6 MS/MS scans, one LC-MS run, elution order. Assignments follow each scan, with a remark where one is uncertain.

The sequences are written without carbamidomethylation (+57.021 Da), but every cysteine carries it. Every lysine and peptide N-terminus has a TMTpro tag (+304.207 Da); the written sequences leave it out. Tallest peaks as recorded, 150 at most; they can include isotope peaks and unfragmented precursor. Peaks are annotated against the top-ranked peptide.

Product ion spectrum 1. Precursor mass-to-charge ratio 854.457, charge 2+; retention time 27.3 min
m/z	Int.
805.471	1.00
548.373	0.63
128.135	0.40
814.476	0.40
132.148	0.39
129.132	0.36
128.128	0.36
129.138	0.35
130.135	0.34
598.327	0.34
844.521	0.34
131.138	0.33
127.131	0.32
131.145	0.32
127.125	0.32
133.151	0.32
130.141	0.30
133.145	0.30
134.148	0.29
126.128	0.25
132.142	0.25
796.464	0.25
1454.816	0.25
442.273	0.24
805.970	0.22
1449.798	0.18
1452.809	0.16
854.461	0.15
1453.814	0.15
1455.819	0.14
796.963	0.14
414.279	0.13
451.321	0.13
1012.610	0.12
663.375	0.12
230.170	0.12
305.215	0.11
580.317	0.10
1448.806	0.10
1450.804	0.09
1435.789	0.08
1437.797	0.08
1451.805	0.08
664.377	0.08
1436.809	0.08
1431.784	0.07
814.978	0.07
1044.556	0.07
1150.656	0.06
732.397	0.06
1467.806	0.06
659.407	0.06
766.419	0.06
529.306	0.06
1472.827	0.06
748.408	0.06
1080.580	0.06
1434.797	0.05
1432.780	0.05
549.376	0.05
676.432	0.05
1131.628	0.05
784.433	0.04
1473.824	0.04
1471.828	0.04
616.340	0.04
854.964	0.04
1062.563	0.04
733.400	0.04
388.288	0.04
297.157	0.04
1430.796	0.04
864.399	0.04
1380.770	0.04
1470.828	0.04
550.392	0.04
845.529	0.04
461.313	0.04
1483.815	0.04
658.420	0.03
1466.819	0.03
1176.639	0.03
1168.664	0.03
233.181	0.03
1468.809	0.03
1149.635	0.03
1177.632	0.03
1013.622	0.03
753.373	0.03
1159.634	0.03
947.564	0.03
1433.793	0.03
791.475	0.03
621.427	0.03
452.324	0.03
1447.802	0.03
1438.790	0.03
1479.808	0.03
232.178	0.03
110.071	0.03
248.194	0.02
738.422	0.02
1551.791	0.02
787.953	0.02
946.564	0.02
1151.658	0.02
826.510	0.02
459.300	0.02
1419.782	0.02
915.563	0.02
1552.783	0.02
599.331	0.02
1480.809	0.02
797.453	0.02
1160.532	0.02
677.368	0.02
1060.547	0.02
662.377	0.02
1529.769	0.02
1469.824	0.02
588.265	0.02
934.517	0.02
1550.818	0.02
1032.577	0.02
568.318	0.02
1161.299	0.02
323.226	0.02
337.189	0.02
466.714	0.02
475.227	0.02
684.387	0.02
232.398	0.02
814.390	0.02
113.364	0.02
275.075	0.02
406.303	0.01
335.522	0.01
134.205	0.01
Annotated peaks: 451.321 is y1, 548.373 is y2, 676.432 is y3, 844.521 is y5, 915.563 is y6, 1012.610 is y7, 442.273 is b1, 529.306 is b2, 864.399 is b5, 1160.532 is b8, 658.420 is y3-H2O, 659.407 is y3-NH3, 1168.664 is y9-H3PO4, 598.327 is b3-H3PO4, 766.419 is b5-H3PO4, 1062.563 is b8-H3PO4, 580.317 is b9-H3PO4++, 414.279 is a1, 805.471 is parent-H3PO4++, 854.461 is parent++, 297.157 is int. PAQ, 337.189 is int. PAPA, 110.071 is H immonium, 305.215 is intact tag, 126.128 is tag reporter, 127.125 is tag reporter, 127.131 is tag reporter, 128.128 is tag reporter, 128.135 is tag reporter, 129.132 is tag reporter, 129.138 is tag reporter, 130.135 is tag reporter, 130.141 is tag reporter, 131.138 is tag reporter, 131.145 is tag reporter, 132.142 is tag reporter, 132.148 is tag reporter, 133.145 is tag reporter, 133.151 is tag reporter, 134.148 is tag reporter, 452.324 is y1 M+1, 549.376 is y2 M+1, 599.331 is b3-H3PO4 M+1, 805.970 is parent-H3PO4++ M+1, 845.529 is y5 M+1, 854.964 is parent++ M+1, 1013.622 is y7 M+1
Interpretation: HSS[+79.9663]PAPAQPK
Posterior probability: 98%
Measured neutral mass: 1706.899 Da

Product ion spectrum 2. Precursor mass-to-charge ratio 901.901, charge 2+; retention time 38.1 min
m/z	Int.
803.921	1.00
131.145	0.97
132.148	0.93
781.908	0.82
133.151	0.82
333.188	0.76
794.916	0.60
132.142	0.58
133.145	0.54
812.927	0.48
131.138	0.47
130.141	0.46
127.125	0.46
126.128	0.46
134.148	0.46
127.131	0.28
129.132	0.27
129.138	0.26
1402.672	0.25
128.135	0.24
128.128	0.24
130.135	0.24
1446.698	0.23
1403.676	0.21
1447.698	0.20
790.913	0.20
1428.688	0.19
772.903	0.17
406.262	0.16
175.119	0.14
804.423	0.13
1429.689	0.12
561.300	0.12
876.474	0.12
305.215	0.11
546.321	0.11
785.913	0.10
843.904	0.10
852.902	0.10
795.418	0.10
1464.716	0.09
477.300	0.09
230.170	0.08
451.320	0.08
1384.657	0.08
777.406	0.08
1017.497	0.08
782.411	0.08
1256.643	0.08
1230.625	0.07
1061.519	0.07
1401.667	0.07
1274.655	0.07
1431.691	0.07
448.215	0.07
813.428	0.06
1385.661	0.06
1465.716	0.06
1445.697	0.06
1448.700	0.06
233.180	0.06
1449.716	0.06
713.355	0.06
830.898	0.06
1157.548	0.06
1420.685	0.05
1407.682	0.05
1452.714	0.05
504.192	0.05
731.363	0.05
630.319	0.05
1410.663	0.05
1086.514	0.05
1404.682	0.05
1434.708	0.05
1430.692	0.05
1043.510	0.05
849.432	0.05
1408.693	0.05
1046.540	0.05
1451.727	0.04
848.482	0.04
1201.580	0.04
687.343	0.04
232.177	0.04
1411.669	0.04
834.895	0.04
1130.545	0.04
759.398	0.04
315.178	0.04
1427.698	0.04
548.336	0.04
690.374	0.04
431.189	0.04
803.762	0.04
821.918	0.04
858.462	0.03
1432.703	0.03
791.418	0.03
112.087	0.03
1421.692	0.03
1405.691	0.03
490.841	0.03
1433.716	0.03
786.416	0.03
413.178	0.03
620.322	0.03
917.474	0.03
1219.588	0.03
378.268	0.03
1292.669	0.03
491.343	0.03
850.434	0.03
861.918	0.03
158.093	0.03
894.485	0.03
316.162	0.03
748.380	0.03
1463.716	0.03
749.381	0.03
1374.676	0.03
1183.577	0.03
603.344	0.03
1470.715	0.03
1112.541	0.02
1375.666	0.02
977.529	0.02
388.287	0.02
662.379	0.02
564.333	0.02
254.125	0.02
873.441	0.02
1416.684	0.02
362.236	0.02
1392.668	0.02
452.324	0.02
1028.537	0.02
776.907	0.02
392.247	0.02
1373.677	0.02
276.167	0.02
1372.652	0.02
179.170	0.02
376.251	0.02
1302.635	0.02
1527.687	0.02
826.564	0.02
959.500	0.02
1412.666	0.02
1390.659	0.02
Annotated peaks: 175.119 is y1, 276.167 is y2, 333.188 is y3, 448.215 is y4, 561.300 is y5, 406.262 is b1, 477.300 is b2, 158.093 is y1-NH3, 315.178 is y3-H2O, 316.162 is y3-NH3, 431.189 is y4-NH3, 630.319 is y6-H3PO4, 731.363 is y7-H3PO4, 917.474 is y9-H3PO4, 1061.519 is y11-H3PO4, 546.321 is b3-H3PO4, 603.344 is b4-H3PO4, 690.374 is b5-H3PO4, 777.406 is b6-H3PO4, 876.474 is b7-H3PO4, 977.529 is b8-H3PO4, 378.268 is a1, 112.087 is R-NH3 immonium, 305.215 is intact tag, 126.128 is tag reporter, 127.125 is tag reporter, 127.131 is tag reporter, 128.128 is tag reporter, 128.135 is tag reporter, 129.132 is tag reporter, 129.138 is tag reporter, 130.135 is tag reporter, 130.141 is tag reporter, 131.138 is tag reporter, 131.145 is tag reporter, 132.142 is tag reporter, 132.148 is tag reporter, 133.145 is tag reporter, 133.151 is tag reporter, 134.148 is tag reporter
Interpretation: TAS[+79.9663]GSSVTS[+79.9663]LDGTR
Posterior probability: 80%
Alternative assignments: TASGS[+79.9663]SVTS[+79.9663]LDGTR, probability 15%
Measured neutral mass: 1801.787 Da

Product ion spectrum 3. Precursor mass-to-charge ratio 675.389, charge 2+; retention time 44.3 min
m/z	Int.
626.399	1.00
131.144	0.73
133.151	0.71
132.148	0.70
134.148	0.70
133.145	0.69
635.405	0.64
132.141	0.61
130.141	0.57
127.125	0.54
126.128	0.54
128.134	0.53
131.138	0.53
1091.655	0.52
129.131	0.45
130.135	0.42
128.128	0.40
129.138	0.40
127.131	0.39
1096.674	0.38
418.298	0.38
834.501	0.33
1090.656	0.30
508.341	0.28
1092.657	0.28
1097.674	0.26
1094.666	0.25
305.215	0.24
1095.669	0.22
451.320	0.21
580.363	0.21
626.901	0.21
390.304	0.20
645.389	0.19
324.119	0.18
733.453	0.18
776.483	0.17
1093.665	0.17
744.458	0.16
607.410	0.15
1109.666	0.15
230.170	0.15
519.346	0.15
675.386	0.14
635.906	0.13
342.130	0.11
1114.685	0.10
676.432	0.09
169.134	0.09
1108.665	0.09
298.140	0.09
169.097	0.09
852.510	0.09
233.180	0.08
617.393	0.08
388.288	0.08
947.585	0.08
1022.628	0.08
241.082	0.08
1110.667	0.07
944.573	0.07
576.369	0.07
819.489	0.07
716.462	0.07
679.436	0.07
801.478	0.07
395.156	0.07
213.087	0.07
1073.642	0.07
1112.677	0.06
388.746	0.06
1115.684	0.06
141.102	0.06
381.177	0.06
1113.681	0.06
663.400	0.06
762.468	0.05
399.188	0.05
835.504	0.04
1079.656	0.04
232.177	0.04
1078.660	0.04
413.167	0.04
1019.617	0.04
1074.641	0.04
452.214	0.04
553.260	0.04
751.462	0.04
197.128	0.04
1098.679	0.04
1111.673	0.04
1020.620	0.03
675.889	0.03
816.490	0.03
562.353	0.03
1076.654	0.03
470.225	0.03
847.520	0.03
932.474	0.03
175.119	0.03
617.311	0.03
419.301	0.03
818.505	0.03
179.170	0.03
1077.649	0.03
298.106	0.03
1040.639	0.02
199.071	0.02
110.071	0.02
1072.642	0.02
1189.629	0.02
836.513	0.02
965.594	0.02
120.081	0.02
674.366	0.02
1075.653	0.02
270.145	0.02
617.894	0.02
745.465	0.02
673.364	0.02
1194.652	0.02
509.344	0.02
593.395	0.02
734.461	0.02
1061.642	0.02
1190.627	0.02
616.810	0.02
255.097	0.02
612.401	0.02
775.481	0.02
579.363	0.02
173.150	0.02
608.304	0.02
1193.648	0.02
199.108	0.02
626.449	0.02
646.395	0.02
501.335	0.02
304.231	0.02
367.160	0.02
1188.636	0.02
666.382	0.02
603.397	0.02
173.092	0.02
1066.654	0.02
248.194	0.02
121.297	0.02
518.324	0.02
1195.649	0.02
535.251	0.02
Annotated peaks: 451.320 is y1, 508.341 is y2, 607.410 is y3, 932.474 is y6, 418.298 is b1, 519.346 is b2, 576.369 is b3, 733.453 is y5-H3PO4, 834.501 is y6-H3PO4, 501.335 is b2-H2O, 645.389 is b4-H3PO4, 744.458 is b5-H3PO4, 801.478 is b6-H3PO4, 390.304 is a1, 626.399 is parent-H3PO4++, 666.382 is parent-H2O++, 675.386 is parent++, 305.215 is intact tag, 126.128 is tag reporter, 127.125 is tag reporter, 127.131 is tag reporter, 128.128 is tag reporter, 128.134 is tag reporter, 129.131 is tag reporter, 129.138 is tag reporter, 130.135 is tag reporter, 130.141 is tag reporter, 131.138 is tag reporter, 131.144 is tag reporter, 132.141 is tag reporter, 132.148 is tag reporter, 133.145 is tag reporter, 133.151 is tag reporter, 134.148 is tag reporter, 419.301 is b1 M+1, 509.344 is y2 M+1, 626.901 is parent-H3PO4++ M+1, 646.395 is b4-H3PO4 M+1, 675.889 is parent++ M+1, 734.461 is y5-H3PO4 M+1, 745.465 is b5-H3PO4 M+1, 835.504 is y6-H3PO4 M+1, 836.513 is y6-H3PO4 M+2
Interpretation: ITGS[+79.9663]VGK
Posterior probability: 99%
Measured neutral mass: 1348.763 Da

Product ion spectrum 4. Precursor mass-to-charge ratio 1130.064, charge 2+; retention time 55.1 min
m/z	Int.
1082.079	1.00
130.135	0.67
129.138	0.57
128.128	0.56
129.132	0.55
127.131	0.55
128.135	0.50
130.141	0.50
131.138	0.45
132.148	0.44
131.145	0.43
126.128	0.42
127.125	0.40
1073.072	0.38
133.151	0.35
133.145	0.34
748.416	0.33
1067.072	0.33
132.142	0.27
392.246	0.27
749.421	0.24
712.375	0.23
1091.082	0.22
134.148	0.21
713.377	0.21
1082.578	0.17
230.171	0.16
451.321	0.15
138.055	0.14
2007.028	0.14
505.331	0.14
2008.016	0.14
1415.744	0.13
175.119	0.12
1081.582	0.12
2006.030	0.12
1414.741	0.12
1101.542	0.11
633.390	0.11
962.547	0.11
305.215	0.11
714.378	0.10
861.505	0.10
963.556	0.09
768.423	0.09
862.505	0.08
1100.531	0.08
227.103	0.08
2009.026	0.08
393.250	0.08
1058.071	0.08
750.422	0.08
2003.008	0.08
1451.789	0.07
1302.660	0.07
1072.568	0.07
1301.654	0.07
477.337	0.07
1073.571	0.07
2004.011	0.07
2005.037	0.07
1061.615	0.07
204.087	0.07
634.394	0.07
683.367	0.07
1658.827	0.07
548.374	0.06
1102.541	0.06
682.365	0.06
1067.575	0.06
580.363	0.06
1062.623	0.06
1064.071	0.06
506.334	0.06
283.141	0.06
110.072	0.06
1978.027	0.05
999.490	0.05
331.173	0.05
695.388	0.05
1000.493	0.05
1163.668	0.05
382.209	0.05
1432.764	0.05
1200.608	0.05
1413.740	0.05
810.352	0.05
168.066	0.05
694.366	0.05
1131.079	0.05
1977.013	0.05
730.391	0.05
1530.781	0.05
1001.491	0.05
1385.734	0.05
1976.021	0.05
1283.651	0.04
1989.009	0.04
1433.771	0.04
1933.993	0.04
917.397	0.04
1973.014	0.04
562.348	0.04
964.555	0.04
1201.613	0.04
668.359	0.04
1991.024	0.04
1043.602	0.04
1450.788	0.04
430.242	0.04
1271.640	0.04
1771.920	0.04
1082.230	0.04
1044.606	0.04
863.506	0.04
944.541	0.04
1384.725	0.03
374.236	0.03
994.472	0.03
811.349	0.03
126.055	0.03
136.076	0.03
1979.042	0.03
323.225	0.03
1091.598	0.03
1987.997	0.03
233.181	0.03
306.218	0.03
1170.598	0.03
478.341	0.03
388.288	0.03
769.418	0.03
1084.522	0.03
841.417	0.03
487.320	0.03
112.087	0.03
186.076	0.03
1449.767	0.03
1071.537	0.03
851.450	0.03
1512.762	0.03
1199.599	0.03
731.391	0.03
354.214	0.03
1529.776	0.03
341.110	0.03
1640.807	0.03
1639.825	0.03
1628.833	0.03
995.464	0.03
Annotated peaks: 175.119 is y1, 810.352 is y7, 392.246 is b1, 505.331 is b2, 633.390 is b3, 748.416 is b4, 861.505 is b5, 962.547 is b6, 1061.615 is b7, 1449.767 is b11, 331.173 is y3-H3PO4, 430.242 is y4-H3PO4, 712.375 is y7-H3PO4, 841.417 is y8-H3PO4, 999.490 is y10-H3PO4, 1100.531 is y11-H3PO4, 1199.599 is y12-H3PO4, 1413.740 is y14-H3PO4, 487.320 is b2-H2O, 944.541 is b6-H2O, 1043.602 is b7-H2O, 477.337 is a2, 283.141 is int. PGQ, 382.209 is int. PGQV, 112.087 is R-NH3 immonium, 305.215 is intact tag, 126.128 is tag reporter, 127.125 is tag reporter, 127.131 is tag reporter, 128.128 is tag reporter, 128.135 is tag reporter, 129.132 is tag reporter, 129.138 is tag reporter, 130.135 is tag reporter, 130.141 is tag reporter, 131.138 is tag reporter, 131.145 is tag reporter, 132.142 is tag reporter, 132.148 is tag reporter, 133.145 is tag reporter, 133.151 is tag reporter, 134.148 is tag reporter, 306.218 is intact tag M+1, 393.250 is b1 M+1, 478.341 is a2 M+1, 506.334 is b2 M+1, 634.394 is b3 M+1, 713.377 is y7-H3PO4 M+1, 714.378 is y7-H3PO4 M+2, 749.421 is b4 M+1, 750.422 is b4 M+2, 811.349 is y7 M+1, 862.505 is b5 M+1, 863.506 is b5 M+2, 963.556 is b6 M+1, 964.555 is b6 M+2, 1000.493 is y10-H3PO4 M+1, 1001.491 is y10-H3PO4 M+2, 1044.606 is b7-H2O M+1, 1062.623 is b7 M+1, 1101.542 is y11-H3PO4 M+1, 1102.541 is y11-H3PO4 M+2
Interpretation: SIQDLTVTGTEPGQVSS[+79.9663]R
Posterior probability: 95%
Alternative assignments: SIQDLTVTGTEPGQVS[+79.9663]SR, probability 5%
Measured neutral mass: 2258.113 Da

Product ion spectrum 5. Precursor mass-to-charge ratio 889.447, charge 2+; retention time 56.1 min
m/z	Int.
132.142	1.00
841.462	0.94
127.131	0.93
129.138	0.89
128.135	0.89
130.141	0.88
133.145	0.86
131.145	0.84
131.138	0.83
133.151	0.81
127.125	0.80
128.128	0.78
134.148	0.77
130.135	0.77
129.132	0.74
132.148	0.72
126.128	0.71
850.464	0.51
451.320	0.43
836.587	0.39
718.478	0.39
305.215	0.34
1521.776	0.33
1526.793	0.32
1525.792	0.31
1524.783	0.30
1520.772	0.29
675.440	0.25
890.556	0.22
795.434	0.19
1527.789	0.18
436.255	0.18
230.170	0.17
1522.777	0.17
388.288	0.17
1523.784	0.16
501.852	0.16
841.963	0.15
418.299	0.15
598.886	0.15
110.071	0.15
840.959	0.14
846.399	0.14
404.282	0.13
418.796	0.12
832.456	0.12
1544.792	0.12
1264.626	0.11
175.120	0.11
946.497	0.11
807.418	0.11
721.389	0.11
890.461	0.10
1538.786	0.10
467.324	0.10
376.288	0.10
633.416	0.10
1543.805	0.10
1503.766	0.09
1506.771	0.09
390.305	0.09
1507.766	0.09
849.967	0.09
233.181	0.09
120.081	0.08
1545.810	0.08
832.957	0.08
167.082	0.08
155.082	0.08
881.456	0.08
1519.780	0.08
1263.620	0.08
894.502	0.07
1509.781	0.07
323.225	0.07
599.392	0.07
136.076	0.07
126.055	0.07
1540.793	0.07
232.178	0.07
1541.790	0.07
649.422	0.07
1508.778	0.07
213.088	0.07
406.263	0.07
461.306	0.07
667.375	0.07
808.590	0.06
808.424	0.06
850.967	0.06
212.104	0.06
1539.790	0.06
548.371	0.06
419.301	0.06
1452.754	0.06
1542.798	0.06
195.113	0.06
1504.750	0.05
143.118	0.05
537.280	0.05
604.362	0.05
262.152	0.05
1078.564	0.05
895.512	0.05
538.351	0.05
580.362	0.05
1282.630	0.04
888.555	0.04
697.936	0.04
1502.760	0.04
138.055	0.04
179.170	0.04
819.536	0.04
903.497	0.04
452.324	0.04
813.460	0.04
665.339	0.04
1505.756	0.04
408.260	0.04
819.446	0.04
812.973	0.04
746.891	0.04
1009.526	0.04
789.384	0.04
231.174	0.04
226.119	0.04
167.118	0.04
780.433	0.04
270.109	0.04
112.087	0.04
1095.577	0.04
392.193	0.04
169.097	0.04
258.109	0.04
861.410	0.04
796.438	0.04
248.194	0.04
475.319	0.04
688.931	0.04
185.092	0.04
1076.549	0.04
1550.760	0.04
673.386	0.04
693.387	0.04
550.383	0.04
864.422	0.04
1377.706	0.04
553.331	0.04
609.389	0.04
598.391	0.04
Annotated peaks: 175.120 is y1, 262.152 is y2, 537.280 is y4, 665.339 is y5, 418.299 is b1, 475.319 is b2, 604.362 is b3, 392.193 is y3-NH3, 1076.549 is y9-H3PO4, 673.386 is b4-H3PO4, 390.305 is a1, 112.087 is R-NH3 immonium, 120.081 is F immonium, 305.215 is intact tag, 126.128 is tag reporter, 127.125 is tag reporter, 127.131 is tag reporter, 128.128 is tag reporter, 128.135 is tag reporter, 129.132 is tag reporter, 129.138 is tag reporter, 130.135 is tag reporter, 130.141 is tag reporter, 131.138 is tag reporter, 131.145 is tag reporter, 132.142 is tag reporter, 132.148 is tag reporter, 133.145 is tag reporter, 133.151 is tag reporter, 134.148 is tag reporter, 419.301 is b1 M+1
Interpretation: LGES[+79.9663]QTLQQFSR
Posterior probability: 50%
Alternative assignments: LGESQT[+79.9663]LQQFSR, probability 40%
Measured neutral mass: 1776.879 Da

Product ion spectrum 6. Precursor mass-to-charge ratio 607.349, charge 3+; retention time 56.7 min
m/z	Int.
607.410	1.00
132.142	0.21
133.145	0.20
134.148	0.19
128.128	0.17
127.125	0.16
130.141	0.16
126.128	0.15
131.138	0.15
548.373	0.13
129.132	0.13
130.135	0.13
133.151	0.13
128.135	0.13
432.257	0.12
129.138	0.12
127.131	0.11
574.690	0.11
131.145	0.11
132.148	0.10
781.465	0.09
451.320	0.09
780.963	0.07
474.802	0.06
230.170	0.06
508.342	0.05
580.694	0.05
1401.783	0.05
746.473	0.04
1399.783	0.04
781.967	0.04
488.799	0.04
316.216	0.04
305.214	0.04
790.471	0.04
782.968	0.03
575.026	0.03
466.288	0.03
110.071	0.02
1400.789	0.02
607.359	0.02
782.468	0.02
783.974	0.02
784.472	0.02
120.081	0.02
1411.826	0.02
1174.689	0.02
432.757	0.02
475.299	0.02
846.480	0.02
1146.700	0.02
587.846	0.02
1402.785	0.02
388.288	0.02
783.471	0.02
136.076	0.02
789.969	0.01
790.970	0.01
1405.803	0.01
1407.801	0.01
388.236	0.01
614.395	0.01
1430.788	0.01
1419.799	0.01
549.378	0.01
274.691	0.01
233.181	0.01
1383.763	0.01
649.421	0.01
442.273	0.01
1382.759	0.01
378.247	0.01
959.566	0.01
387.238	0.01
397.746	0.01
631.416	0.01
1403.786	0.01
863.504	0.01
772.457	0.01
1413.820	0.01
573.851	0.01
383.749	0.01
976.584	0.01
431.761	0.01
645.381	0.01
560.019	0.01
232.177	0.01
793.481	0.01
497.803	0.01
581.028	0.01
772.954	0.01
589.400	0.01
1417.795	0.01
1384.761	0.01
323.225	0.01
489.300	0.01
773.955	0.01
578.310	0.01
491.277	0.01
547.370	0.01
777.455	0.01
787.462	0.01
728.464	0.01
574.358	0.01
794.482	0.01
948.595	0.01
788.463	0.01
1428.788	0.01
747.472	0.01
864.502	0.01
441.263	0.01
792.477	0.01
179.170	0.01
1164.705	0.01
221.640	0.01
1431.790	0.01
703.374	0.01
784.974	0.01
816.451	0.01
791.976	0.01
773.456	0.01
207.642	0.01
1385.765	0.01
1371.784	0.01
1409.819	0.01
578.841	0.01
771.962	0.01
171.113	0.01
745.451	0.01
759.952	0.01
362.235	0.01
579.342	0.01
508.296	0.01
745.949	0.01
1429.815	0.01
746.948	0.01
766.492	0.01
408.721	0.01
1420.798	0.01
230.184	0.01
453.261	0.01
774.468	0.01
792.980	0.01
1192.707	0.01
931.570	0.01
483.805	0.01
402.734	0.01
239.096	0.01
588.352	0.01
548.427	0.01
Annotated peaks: 451.320 is y1, 548.373 is y2, 274.691 is y2++, 649.421 is y3, 746.473 is y4, 362.235 is b1, 631.416 is b3, 316.216 is b3++, 397.746 is b4++, 728.464 is y4-H2O, 614.395 is b3-NH3, 777.455 is b4-NH3, 863.504 is b5-H3PO4, 432.257 is b5-H3PO4++, 976.584 is b6-H3PO4, 488.799 is b6-H3PO4++, 1174.689 is b8-H3PO4, 587.846 is b8-H3PO4++, 574.690 is parent-H3PO4+++, 136.076 is Y immonium, 305.214 is intact tag, 126.128 is tag reporter, 127.125 is tag reporter, 127.131 is tag reporter, 128.128 is tag reporter, 128.135 is tag reporter, 129.132 is tag reporter, 129.138 is tag reporter, 130.135 is tag reporter, 130.141 is tag reporter, 131.138 is tag reporter, 131.145 is tag reporter, 132.142 is tag reporter, 132.148 is tag reporter, 133.145 is tag reporter, 133.151 is tag reporter, 134.148 is tag reporter, 432.757 is b5-H3PO4++ M+1, 489.300 is b6-H3PO4++ M+1, 549.378 is y2 M+1, 575.026 is parent-H3PO4+++ M+1, 588.352 is b8-H3PO4++ M+1, 747.472 is y4 M+1, 864.502 is b5-H3PO4 M+1
Interpretation: GLRYS[+79.9663]LPTPK
Posterior probability: 99%
Measured neutral mass: 1819.025 Da

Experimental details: This one is from Homo sapiens. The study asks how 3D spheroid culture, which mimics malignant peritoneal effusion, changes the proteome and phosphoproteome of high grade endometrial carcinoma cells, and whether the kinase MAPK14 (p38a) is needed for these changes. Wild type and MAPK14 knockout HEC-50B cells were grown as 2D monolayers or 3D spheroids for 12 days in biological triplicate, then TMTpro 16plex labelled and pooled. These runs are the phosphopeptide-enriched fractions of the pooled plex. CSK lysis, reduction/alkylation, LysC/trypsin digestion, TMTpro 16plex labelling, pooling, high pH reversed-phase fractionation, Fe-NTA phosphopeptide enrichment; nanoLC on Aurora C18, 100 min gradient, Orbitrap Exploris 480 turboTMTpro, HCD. Conditions of this sample: strain: HEC-50B; material: cells; time: 12 days culture; extract: phosphopeptides (Fe-NTA enrichment); mixed conditions: wild type and MAPK14 knockout, 2D monolayer and 3D spheroid; fraction: 3. Enzyme used for proteolysis: trypsin. Spectra from Orbitrap Exploris 480, fragmentation method HCD.